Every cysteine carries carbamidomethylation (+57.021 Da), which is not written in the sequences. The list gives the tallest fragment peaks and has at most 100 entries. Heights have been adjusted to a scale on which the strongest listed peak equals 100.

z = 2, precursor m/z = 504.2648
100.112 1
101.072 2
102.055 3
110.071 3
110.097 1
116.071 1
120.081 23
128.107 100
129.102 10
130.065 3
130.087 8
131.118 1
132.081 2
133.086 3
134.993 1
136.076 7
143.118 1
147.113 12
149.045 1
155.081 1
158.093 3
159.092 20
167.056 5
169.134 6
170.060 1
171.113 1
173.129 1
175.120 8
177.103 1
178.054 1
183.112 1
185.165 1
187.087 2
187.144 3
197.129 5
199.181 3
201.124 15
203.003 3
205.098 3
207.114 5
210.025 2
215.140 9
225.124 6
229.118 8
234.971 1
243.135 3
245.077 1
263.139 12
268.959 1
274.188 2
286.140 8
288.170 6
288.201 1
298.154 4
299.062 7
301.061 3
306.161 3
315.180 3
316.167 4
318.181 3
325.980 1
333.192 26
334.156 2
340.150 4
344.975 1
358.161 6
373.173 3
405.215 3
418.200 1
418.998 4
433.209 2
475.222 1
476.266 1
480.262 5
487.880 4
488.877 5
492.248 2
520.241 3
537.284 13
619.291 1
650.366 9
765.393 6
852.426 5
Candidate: [+42.0106]-LSDIGFWK 99%
PTMs: acetylation on the N-terminus
Calculated mass: 1006.5124 Da
Precursor mass error: +2.6 ppm
Cleavages seen: 7 of 7
Organism: Homo sapiens
Order taken from the database: none
Labelled peaks: 120.081 = Imm-F; 128.107 = a1; 129.102 = y1-H2O; 130.087 = y1-NH3; 143.118 = int IG-CO; 147.113 = y1; 159.092 = Imm-W; 171.113 = int IG; 177.103 = int GF-CO; 201.124 = int DI-CO; 205.098 = int GF; 215.140 = a2; 225.124 = b2-H2O; 229.118 = int DI; 243.135 = b2; 286.140 = int DIG; 306.161 = int FW-CO; 315.180 = y2-H2O; 316.167 = y2-NH3; 318.181 = int IGF; 333.192 = y2; 334.156 = int FW; 340.150 = b3-H2O; 358.161 = b3; 373.173 = int SDIG; 418.200 = y7-NH3++; 433.209 = int DIGF; 480.262 = y3; 537.284 = y4; 650.366 = y5; 765.393 = y6; 852.426 = y7

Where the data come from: This sample is of Homo sapiens origin. Recorded for this sample: material: ejaculated spermatozoa. Peptides were generated by digestion with trypsin. Tandem mass spectra were obtained by HCD.